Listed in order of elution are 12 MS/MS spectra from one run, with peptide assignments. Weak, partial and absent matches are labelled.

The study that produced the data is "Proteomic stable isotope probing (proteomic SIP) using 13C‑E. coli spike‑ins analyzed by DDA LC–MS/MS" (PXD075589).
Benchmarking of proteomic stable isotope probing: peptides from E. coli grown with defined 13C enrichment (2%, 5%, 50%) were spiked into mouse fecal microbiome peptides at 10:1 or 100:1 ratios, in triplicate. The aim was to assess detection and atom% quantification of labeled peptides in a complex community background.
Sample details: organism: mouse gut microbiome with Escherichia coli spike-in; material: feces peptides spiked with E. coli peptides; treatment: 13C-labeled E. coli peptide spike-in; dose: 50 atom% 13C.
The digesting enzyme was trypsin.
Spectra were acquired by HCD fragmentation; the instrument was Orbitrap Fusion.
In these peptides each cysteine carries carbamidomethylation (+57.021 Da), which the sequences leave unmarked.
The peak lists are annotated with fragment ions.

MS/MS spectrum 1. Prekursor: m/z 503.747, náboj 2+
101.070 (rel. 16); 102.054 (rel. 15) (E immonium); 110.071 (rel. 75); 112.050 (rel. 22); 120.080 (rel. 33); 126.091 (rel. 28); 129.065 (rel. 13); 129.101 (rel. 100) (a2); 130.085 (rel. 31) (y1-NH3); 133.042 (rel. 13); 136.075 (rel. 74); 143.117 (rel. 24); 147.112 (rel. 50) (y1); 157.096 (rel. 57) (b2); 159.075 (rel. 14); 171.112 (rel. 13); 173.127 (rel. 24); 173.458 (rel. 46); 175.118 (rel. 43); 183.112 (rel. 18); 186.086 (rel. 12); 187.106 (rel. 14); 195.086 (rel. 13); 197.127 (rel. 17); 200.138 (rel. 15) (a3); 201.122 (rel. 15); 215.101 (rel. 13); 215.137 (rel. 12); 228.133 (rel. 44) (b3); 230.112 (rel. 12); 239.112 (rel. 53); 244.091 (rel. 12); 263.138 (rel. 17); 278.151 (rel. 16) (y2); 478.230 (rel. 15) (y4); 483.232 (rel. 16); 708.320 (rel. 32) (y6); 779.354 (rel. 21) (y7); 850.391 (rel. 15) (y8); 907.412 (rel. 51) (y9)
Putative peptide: VGAATEAEMK
Posterior probability: 0.75
Not ruled out: anything else (0.25)
Neutral mass: 1005.479 Da

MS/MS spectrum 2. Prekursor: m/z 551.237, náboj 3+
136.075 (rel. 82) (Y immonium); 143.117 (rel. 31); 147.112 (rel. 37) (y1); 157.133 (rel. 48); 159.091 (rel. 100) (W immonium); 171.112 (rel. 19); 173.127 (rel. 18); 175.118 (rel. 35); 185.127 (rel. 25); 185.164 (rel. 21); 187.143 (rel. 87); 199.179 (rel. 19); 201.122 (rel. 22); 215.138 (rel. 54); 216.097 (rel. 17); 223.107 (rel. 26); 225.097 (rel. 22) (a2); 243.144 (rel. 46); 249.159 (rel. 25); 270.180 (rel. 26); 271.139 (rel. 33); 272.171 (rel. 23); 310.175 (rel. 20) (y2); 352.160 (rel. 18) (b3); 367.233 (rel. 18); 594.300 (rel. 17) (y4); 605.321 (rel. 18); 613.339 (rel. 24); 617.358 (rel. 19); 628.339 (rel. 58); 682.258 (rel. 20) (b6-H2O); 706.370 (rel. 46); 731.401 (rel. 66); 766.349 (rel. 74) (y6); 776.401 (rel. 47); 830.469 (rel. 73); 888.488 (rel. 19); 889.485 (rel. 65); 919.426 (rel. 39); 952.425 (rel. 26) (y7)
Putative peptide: N[Deamidated]HVCSTWGDFHYK
Posterior probability: 0.95
Formula: C74H98N20O22S; Bond coverage: 6 of 12; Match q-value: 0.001; Neutral mass: 1650.689 Da

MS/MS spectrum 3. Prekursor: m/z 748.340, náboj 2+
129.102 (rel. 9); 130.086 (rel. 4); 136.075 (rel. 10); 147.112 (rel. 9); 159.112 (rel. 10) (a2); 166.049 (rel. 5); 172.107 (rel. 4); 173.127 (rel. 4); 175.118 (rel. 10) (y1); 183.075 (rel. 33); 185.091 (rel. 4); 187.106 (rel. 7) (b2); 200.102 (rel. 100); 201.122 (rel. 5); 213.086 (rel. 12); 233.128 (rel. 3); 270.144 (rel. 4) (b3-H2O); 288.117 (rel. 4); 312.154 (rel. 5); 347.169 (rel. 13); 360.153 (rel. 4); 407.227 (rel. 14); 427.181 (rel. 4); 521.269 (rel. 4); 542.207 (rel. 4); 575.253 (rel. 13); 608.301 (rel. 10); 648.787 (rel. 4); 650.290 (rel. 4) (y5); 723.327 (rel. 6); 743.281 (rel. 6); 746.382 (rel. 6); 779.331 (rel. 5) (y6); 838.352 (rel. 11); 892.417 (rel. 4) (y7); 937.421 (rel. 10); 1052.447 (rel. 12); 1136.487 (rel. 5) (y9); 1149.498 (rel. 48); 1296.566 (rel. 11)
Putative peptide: SVTADELECVTDR at M+1
Posterior probability: 0.85
Not ruled out: anything else (0.15)
Formula: C59H99N17O26S; Bond coverage: 6 of 12; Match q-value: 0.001; Neutral mass: 1494.665 Da (M+1 peak)

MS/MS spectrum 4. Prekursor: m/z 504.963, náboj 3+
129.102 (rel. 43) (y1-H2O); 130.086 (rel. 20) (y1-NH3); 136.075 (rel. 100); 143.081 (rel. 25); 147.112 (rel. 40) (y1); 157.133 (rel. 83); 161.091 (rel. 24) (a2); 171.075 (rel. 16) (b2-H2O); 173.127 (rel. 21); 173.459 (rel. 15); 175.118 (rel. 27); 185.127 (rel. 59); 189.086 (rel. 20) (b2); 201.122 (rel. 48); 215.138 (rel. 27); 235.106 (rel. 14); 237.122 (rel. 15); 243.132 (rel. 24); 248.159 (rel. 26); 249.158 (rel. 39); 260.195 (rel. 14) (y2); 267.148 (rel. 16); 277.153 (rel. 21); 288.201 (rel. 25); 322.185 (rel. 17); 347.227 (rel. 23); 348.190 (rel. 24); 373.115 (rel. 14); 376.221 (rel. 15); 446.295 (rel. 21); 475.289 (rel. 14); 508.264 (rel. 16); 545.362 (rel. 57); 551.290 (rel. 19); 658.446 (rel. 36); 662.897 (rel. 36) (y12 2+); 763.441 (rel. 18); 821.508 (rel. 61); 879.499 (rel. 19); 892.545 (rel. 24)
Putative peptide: STADTVRPALQLIK
Posterior probability: 0.60
Not ruled out: anything else (0.40)
Neutral mass: 1511.867 Da

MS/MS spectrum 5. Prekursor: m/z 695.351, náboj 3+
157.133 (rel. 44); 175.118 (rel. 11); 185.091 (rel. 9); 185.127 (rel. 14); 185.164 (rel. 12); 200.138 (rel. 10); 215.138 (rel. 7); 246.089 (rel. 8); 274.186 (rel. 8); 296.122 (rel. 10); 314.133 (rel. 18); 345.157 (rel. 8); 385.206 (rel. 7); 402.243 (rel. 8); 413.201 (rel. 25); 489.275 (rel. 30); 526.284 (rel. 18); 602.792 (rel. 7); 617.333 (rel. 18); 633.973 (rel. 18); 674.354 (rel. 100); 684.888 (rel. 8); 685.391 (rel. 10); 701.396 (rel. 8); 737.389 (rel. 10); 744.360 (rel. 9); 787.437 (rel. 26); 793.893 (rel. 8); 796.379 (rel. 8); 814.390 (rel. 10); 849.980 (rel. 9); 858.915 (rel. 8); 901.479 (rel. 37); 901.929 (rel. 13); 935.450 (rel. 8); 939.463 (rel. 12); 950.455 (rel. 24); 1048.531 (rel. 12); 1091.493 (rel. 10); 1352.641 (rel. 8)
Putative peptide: no peptide assigned
Neutral mass: 2083.031 Da

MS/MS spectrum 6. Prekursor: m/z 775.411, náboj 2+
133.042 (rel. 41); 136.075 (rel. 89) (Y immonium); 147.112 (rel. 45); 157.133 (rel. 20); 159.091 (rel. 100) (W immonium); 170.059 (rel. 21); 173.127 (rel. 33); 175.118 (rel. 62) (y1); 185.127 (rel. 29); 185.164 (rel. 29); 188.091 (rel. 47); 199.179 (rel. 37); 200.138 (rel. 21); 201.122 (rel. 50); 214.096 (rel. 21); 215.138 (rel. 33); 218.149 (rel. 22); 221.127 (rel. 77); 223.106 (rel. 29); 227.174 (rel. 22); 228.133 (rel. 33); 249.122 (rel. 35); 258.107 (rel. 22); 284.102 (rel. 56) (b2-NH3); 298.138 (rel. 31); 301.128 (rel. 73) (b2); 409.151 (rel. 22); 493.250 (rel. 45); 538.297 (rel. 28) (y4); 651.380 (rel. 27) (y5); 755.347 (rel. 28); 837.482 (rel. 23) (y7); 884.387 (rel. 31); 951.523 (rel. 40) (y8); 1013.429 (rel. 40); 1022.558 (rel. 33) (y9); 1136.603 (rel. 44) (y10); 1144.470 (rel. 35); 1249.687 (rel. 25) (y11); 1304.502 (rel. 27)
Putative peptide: WNLNANSVIYVTR
Posterior probability: 0.99
Formula: C70H108N20O20; Bond coverage: 8 of 12; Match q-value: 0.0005; Neutral mass: 1548.807 Da

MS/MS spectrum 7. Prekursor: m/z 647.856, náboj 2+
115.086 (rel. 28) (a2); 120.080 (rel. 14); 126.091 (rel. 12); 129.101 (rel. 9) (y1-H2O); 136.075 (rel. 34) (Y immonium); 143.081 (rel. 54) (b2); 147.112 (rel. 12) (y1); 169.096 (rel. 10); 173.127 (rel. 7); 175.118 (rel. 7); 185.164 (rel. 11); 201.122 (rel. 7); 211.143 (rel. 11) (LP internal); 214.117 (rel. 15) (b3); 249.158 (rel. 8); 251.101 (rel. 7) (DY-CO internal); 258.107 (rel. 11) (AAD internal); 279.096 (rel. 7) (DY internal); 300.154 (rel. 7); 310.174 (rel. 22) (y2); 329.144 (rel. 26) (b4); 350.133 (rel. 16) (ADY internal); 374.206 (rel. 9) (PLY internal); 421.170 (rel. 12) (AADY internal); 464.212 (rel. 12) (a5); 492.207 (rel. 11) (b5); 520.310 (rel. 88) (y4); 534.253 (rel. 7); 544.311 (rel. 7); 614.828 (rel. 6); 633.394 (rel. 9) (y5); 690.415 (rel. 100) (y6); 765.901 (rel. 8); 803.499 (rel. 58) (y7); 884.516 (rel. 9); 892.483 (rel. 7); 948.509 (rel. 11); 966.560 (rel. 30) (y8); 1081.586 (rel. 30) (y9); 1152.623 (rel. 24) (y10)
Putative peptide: AAADYLGLPLYK
Posterior probability: 0.75
Not ruled out: anything else (0.25)
Neutral mass: 1293.697 Da

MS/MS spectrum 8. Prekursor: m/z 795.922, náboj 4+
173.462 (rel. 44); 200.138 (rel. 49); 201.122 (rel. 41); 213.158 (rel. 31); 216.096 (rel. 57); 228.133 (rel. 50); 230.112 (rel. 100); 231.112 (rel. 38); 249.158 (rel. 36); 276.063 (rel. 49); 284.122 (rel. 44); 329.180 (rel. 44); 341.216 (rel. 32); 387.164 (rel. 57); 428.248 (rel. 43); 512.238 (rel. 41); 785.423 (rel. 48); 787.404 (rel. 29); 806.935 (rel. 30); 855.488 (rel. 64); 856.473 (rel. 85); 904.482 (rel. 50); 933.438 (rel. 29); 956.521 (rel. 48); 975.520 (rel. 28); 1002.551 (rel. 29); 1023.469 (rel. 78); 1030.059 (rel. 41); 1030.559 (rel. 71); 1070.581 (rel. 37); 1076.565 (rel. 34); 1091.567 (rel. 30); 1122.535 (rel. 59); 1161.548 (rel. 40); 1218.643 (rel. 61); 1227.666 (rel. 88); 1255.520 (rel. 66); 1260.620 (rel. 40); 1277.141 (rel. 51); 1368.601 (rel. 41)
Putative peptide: unknown
Neutral mass: 3179.659 Da

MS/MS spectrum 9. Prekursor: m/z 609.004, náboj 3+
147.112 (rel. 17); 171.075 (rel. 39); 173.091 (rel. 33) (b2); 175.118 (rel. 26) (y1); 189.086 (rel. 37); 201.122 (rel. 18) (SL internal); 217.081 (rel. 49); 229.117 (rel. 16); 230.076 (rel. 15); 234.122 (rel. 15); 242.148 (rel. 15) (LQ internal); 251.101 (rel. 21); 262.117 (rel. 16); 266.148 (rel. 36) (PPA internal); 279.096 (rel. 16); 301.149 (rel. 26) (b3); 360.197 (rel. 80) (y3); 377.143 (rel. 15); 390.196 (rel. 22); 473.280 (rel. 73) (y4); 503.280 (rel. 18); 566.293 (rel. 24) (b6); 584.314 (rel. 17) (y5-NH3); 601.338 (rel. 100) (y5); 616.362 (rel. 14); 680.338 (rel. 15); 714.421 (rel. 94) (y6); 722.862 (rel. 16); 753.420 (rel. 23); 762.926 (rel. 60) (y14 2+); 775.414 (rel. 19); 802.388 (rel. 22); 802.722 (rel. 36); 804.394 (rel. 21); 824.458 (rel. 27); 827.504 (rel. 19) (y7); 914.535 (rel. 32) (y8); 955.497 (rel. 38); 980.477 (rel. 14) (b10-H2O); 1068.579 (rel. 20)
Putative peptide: TAQPPAPTFSLLQIGQR
Posterior probability: 0.99
Formula: C82H133N23O24; Bond coverage: 10 of 16; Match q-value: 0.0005; Neutral mass: 1823.990 Da

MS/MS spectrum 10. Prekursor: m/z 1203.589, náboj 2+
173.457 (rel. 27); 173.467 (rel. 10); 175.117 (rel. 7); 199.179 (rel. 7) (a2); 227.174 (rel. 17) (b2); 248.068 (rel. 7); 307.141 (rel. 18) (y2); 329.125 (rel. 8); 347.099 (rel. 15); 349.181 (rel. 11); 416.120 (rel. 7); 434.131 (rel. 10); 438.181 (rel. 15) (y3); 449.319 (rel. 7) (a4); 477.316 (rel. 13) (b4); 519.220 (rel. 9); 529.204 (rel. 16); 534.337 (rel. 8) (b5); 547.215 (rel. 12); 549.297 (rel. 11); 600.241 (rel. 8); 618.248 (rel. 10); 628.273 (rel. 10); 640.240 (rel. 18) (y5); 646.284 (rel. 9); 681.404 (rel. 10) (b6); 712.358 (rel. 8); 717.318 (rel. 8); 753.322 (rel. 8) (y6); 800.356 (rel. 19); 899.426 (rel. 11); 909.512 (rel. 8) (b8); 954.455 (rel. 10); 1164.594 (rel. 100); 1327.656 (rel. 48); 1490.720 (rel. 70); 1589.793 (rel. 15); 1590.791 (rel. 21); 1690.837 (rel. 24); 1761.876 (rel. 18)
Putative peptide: IIIHGFIDKGEENWLSDMCK at M+1
Posterior probability: 0.90
Formula: C107H165N27O32S2; Bond coverage: 9 of 19; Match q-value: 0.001; Neutral mass: 2405.163 Da (M+1 peak)

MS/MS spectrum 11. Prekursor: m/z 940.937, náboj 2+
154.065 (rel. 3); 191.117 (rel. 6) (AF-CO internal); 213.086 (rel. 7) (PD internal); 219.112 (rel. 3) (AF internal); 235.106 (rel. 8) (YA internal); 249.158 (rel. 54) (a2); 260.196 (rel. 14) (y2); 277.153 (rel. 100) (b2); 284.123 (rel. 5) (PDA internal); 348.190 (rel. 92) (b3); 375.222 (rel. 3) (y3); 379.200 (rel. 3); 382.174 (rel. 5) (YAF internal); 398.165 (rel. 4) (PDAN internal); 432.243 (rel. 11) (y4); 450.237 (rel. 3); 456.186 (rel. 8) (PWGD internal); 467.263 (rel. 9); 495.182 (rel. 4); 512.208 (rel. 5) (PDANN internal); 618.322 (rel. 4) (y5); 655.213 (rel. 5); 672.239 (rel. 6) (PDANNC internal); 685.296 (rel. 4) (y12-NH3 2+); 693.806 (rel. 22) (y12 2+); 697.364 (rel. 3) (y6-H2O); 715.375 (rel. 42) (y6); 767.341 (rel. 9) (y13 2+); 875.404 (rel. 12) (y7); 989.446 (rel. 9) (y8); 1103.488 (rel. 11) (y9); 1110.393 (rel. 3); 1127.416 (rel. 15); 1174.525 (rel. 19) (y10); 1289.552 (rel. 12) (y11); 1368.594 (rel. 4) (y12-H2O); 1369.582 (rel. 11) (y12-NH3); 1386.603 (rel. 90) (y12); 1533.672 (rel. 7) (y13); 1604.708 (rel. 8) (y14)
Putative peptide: IYAFPDANNCPWGDLK
Posterior probability: 0.75
Not ruled out: anything else (0.25)
Neutral mass: 1879.859 Da

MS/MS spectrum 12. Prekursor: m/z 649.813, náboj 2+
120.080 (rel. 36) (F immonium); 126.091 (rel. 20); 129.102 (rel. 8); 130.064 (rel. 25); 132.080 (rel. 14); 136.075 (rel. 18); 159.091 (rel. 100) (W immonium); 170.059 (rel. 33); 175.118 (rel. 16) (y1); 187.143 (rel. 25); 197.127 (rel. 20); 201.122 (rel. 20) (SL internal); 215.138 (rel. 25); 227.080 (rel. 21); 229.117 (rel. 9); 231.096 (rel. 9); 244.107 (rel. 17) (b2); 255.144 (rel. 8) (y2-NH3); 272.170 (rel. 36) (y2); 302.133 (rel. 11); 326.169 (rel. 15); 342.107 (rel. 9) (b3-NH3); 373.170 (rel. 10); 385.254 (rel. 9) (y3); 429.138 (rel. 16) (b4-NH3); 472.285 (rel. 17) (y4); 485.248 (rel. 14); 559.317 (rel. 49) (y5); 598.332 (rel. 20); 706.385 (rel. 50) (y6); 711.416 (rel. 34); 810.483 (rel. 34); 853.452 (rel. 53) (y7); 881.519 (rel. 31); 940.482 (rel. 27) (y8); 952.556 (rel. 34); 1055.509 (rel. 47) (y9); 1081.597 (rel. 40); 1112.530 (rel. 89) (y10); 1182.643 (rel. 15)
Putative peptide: WGN[Deamidated]SFFSSLPR
Posterior probability: 0.99
Formula: C61H83N15O17; Bond coverage: 10 of 10; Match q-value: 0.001; Neutral mass: 1297.611 Da